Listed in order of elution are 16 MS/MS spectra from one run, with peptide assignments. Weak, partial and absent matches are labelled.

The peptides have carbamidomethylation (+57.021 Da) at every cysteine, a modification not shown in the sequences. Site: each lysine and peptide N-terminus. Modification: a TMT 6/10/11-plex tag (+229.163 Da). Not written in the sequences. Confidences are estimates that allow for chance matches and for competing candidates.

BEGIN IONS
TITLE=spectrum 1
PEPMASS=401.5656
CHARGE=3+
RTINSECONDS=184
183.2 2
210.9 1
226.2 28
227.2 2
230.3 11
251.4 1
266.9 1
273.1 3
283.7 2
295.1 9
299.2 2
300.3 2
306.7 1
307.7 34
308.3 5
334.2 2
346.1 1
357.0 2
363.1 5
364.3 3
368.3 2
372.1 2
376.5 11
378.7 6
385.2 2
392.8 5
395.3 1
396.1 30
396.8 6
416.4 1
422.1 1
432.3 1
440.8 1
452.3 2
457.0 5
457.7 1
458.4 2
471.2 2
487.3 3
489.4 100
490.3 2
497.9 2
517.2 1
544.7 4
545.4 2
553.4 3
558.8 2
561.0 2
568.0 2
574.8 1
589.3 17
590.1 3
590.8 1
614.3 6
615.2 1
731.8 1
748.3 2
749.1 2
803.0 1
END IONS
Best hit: no reliable match

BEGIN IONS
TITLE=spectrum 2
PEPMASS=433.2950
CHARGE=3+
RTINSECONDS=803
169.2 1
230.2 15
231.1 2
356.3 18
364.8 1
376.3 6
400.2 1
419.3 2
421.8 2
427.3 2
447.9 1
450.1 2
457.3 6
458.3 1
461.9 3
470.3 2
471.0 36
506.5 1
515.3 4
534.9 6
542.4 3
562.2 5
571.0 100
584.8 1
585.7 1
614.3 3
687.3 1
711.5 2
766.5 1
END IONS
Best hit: GLGLPVRK
Certainty: 95%
Formula: C54[13C]8H110N14[15N]2O13
Fragment ions:
356.3	y4-NH3++
376.3	y1
457.3	b3
458.3	b3 iso1
461.9	b7++
515.3	y2-NH3
614.3	y3-NH3
711.5	y4-NH3

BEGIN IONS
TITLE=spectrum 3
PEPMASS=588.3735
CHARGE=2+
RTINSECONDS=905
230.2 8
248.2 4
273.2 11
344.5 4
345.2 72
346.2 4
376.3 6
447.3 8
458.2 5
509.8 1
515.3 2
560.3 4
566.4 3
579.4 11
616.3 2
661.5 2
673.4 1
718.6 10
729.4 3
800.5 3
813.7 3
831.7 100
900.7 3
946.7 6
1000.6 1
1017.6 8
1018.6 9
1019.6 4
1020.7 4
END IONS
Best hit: unidentified

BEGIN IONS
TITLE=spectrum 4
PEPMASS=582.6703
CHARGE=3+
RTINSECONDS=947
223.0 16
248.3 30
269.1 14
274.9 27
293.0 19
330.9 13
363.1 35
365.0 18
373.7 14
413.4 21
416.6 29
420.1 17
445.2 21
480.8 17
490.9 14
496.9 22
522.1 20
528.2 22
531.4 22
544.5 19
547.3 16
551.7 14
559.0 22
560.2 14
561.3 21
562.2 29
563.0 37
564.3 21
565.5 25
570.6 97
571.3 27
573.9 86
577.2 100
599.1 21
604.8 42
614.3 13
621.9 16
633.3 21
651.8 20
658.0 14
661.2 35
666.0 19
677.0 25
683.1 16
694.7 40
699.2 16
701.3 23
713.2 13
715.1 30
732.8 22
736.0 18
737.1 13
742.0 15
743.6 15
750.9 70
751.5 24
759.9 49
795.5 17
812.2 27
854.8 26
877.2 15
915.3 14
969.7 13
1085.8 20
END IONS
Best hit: none found

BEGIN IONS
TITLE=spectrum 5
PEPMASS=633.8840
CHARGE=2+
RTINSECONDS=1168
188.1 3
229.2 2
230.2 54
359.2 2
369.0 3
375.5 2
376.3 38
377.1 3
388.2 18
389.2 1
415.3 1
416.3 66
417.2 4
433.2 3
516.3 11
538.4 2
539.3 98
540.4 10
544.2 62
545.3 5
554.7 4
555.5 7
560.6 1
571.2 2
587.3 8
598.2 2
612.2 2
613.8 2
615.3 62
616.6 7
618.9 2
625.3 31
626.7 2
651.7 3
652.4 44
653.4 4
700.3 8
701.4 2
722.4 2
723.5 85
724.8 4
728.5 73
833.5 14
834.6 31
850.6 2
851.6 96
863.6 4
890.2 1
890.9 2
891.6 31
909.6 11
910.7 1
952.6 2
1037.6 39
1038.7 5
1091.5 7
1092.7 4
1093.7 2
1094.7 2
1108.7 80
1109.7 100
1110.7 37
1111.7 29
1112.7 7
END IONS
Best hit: no reliable match

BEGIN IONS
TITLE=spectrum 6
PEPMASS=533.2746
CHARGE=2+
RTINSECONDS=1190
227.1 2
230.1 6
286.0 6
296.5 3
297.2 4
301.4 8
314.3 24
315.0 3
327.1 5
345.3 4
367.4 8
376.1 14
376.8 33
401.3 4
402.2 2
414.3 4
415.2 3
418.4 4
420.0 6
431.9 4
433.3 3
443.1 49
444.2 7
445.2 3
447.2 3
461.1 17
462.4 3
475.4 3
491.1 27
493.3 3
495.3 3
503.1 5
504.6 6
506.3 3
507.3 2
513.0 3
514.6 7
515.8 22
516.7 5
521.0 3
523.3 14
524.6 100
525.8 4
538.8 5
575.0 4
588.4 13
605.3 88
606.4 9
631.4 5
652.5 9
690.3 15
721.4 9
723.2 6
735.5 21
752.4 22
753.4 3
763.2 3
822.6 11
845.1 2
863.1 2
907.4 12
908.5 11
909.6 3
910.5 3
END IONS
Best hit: unknown

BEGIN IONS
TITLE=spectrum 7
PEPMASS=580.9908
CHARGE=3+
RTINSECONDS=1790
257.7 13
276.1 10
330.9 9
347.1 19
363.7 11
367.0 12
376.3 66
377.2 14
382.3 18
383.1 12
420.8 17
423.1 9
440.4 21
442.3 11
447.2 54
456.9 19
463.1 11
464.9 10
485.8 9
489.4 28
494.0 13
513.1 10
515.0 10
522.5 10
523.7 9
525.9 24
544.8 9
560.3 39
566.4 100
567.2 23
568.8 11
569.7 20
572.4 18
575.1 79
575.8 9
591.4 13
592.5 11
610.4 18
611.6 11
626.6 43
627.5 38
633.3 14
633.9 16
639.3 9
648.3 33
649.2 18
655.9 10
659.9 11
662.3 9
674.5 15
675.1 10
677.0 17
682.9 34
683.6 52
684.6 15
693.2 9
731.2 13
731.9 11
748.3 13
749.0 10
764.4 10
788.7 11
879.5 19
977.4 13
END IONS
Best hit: none found

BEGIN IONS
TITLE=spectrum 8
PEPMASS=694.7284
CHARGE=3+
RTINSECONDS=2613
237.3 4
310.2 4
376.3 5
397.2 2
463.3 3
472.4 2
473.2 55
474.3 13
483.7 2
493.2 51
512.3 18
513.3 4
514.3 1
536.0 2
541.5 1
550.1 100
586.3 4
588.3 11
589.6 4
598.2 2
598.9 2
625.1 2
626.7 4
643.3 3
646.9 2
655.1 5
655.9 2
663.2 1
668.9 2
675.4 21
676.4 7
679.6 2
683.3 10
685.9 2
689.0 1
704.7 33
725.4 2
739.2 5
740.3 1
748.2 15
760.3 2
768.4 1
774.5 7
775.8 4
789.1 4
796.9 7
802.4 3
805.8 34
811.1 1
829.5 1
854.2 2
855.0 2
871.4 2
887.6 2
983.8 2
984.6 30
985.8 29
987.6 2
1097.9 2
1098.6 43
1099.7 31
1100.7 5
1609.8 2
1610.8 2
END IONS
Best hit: ENVPKSGTPQLPSNR
Certainty: 25%
Other possibilities: other (75%)
Fragment ions:
376.3	y3
473.2	y4 or b2
586.3	y5
805.8	y13++ or b11++

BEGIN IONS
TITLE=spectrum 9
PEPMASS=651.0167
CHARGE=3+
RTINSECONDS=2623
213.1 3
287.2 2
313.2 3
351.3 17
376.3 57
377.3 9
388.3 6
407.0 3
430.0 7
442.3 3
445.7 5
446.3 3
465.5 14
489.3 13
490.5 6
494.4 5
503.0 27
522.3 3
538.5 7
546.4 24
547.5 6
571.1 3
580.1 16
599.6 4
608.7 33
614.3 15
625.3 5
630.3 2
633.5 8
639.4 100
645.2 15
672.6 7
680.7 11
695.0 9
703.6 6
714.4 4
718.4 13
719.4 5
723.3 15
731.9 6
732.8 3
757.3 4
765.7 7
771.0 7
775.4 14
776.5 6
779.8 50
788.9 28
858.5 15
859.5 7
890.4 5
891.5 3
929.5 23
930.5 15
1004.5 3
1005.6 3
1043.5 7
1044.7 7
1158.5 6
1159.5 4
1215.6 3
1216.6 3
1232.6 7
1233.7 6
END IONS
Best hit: no reliable match

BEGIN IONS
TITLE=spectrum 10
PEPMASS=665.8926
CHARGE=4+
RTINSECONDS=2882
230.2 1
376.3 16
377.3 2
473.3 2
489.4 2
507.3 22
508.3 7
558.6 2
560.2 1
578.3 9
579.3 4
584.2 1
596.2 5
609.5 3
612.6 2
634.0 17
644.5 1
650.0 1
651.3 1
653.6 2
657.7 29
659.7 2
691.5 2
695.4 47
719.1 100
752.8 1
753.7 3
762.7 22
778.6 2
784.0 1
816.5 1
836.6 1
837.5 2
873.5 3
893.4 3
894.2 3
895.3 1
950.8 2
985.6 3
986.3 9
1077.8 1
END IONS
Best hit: NNTLMGKPTEGALIALAMK
Certainty: 98%
Formula: C109[13C]12H209N26[15N]3O32S2
Fragment ions:
376.3	y1
377.3	y1 iso1
489.4	y2-H2O
507.3	y2
508.3	y2 iso1
578.3	y3
579.3	y3 iso1
609.5	b7++
691.5	y4
695.4	y16-H2O+++ or b16+++
762.7	y5
893.4	b13++
985.6	b15++

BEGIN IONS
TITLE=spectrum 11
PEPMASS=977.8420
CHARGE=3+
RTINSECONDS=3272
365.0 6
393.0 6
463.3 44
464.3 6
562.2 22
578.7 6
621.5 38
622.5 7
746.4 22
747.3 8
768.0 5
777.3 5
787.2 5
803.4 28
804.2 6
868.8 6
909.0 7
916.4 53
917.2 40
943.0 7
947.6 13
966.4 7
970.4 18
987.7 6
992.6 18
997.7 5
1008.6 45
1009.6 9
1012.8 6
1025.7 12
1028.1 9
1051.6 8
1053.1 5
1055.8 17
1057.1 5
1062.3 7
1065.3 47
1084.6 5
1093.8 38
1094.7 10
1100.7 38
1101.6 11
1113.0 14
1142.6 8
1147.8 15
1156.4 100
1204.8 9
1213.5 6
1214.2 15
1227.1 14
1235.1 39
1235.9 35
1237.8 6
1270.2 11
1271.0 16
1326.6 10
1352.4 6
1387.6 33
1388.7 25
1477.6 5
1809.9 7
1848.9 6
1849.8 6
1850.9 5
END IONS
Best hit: unassigned

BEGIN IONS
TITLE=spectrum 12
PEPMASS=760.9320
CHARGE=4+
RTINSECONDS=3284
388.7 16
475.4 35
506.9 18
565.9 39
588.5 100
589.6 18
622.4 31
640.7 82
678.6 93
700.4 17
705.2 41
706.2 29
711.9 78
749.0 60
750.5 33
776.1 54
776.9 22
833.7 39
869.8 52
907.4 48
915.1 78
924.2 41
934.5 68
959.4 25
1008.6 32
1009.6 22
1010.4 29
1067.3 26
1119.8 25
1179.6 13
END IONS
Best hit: no peptide assigned

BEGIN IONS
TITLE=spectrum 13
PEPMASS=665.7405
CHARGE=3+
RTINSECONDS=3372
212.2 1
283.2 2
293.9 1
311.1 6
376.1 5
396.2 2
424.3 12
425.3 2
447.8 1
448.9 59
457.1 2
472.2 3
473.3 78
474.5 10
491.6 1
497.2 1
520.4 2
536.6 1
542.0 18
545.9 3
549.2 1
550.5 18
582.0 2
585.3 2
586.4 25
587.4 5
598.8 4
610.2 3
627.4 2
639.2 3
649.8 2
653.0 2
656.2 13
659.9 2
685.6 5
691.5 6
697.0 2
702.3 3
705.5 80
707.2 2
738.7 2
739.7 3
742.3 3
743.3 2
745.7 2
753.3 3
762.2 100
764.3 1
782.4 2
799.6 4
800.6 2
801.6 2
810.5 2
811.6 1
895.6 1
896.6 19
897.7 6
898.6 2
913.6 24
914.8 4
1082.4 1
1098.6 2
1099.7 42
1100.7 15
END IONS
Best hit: no peptide assigned

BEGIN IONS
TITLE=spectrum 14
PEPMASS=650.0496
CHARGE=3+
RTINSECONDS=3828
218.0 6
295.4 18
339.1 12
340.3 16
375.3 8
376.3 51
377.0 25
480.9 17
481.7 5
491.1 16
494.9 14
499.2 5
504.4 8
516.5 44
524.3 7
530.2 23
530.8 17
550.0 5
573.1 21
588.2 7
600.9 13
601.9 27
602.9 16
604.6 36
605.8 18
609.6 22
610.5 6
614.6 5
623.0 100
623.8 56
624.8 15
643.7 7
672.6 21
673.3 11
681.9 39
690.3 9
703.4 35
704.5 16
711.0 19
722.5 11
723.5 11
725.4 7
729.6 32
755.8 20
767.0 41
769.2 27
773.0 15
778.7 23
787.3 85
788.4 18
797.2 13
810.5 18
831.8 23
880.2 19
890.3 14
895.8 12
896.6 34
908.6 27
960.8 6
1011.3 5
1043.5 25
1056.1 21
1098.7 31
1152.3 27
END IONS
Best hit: unassigned

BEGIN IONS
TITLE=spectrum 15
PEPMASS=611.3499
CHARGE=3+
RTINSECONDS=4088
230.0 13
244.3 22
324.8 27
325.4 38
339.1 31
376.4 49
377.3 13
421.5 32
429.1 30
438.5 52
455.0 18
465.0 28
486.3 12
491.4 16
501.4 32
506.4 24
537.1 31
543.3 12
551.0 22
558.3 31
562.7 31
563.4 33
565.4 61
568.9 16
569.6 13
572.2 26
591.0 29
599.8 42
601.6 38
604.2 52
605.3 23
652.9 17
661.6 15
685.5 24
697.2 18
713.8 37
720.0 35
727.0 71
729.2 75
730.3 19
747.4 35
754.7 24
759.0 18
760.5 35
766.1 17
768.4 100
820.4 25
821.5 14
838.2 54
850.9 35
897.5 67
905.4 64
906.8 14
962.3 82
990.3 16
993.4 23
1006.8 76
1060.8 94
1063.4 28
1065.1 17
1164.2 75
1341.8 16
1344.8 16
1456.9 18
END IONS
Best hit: none found

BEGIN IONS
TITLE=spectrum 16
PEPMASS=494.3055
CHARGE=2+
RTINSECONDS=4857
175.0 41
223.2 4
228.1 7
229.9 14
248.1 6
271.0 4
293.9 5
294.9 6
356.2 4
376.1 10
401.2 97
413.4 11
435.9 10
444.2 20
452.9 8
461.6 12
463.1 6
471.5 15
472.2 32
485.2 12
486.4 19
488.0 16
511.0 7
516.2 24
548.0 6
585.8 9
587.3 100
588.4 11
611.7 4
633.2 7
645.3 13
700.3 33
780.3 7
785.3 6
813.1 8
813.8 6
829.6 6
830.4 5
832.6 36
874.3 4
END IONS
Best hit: unknown

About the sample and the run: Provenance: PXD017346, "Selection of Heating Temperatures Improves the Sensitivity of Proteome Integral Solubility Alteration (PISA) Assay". The material is from Homo sapiens. The study evaluates how the choice of heating temperatures affects the sensitivity of the proteome integral solubility alteration (PISA) thermal shift assay. Human cell line lysate was treated with a ligand (here 10 mM NAD) or control, heated at selected temperatures (52 and 54 °C), and the soluble fractions were compared by TMT-based quantitative proteomics. Recorded for this sample: material: cell line lysate. Proteins were proteolysed with trypsin. Spectra were recorded on Orbitrap Fusion using CID fragmentation. Expect fragment mass errors of up to 0.5 m/z.